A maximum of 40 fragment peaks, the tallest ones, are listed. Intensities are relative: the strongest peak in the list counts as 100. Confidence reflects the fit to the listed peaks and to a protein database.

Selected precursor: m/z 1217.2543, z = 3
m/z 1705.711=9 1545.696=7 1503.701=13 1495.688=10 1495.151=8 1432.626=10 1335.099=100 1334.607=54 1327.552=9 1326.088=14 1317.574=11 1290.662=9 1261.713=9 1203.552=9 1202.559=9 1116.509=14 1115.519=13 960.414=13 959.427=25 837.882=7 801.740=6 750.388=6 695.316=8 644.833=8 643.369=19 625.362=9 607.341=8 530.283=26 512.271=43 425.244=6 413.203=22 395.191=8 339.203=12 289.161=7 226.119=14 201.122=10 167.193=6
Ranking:
  DITTVIPQIPPDNANIIEC[Carbamidomethyl]IDN[Deamidated]SGVYTNEYGGR | likely
  DITTVIPQIPPDNANIIEC[Carbamidomethyl]IDNSGVYTNEYGGR as its M+1 isotope | long shot
Annotation (best match): 289.161: y3 +GGR, 695.316: y6 +NEY, 959.427: y8 +YT, 1115.519: y10 +GV, 1202.559: y11 +S, 1317.574: y12 +N[Deamidated], 1545.696: y14 +ID, 1705.711: y15 +C[Carbamidomethyl], 1335.099: y24++, 530.283: b5, 643.369: b6 +I, 1326.088: y24-H2O++, 1495.688: y27-NH3++, 413.203: b4-H2O, 512.271: b5-H2O, 625.362: b6-H2O, 201.122: a2, 226.119: internal-PQ, 339.203: internal-IPQ, 1203.552: y11 M+1

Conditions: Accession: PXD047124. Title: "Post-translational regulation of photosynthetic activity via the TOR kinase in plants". Biological source: Nicotiana benthamiana. The sample: material: leaf; treatment: biotin labelling; time: 30 min; extract: streptavidin enrichment of biotinylated proteins. Cleaved with trypsin. Note that the data were acquired on Q Exactive with HCD fragmentation.